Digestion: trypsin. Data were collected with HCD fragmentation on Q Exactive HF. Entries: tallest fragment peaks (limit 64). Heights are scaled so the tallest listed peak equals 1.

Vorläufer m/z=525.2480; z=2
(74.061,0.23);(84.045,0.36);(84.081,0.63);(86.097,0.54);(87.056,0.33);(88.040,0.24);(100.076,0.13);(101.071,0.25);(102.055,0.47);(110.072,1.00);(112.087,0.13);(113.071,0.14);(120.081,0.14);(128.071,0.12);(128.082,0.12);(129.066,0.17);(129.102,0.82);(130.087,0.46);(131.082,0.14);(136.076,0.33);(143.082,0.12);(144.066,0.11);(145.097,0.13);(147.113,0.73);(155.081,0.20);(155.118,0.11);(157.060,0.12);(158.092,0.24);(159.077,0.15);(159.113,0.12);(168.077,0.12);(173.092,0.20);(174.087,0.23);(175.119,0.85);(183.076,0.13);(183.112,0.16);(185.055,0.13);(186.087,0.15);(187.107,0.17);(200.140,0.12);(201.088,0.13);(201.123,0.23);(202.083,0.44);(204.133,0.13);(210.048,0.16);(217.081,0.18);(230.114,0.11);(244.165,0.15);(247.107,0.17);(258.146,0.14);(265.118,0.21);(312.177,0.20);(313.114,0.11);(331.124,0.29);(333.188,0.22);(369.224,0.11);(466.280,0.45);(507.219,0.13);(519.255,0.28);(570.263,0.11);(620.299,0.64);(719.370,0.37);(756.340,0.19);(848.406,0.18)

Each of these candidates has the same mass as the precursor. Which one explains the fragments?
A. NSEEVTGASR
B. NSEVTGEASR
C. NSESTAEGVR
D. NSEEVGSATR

Chosen: B (NSEVTGEASR).

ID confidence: almost certain
Ions assigned: 175.119 [y1]; 333.188 [y3]; 519.255 [y5]; 620.299 [y6]; 719.370 [y7]; 848.406 [y8]; 202.083 [b2]; 331.124 [b3]; 158.092 [y1-NH3]; 185.055 [b2-NH3]; 313.114 [b3-H2O]; 87.056 [a1]; 174.087 [a2]; 258.146 [int. VTG]; 74.061 [imm(T)]; 84.045 [imm(E-H2O)]; 102.055 [imm(E)]; 112.087 [imm(R-NH3)]